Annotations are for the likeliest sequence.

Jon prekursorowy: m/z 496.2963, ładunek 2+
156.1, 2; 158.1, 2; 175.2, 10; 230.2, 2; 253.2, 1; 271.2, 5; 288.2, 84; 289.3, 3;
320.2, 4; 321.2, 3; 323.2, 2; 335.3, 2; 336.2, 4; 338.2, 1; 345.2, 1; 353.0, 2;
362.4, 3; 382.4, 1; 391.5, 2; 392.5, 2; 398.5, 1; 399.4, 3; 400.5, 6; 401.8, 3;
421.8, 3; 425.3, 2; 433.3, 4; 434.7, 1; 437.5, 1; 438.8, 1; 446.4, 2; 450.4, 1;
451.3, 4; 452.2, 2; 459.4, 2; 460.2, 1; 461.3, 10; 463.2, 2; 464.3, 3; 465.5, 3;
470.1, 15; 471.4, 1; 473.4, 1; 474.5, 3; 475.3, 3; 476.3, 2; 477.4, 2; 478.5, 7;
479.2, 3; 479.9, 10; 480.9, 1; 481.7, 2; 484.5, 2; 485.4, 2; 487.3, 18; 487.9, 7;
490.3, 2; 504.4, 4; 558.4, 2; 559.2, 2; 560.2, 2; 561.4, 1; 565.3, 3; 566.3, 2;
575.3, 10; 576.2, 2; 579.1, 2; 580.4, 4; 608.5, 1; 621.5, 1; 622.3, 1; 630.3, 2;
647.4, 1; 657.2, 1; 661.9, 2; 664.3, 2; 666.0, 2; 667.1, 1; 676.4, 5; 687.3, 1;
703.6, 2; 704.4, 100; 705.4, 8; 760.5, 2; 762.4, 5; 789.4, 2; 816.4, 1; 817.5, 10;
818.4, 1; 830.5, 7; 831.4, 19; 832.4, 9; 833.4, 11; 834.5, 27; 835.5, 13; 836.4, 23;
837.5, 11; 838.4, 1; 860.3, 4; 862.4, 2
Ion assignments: [(175.2, "y1+ +R"), (288.2, "y2+ +I"), (362.4, "b1+ +(tmtpro)-G"), (433.3, "b2+ +A"), (504.4, "b3+ +A"), (575.3, "b4+ +A"), (704.4, "b5+ +E"), (817.5, "b6+ +I"), (676.4, "a5+"), (487.3, "precursor-H2O++"), (576.2, "b4+ iso1"), (705.4, "b5+ iso1"), (818.4, "b6+ iso1")]
Candidate: (tmtpro)-GAAAEIR
Match probability: 0.95
Modifications: a TMTpro tag on the N-terminus
Chemical formula: C36[13C]7H75N11[15N]2O13
Theoretical neutral mass: 990.5783 Da
Matched intensity: 44%
Cleavages seen: 6 of 6
Species: Homo sapiens
Neutral mass: 990.578 Da
Order taken from the database: none

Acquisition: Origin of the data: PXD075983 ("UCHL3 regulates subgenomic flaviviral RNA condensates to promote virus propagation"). The origin of the sample is Homo sapiens. Biotin-labelled proteins captured on streptavidin magnetic beads, eluted by boiling, digested, TMT labelled, peptides fractionated; LC-MS/MS on Q Exactive Orbitrap. Experimental condition: strain: HEK293; material: streptavidin pulldown of cell lysate; extract: biotinylated proteins (BASU proximity labelling, streptavidin enrichment); mixed conditions: ZIKV sfRNA-BoxB or control RNA motif, Zika virus or mock infection. Protease used: trypsin. Mass spectrometer: Q Exactive HF. Fragmentation method: CID. The fragment scans are low resolution (about ±0.5 m/z).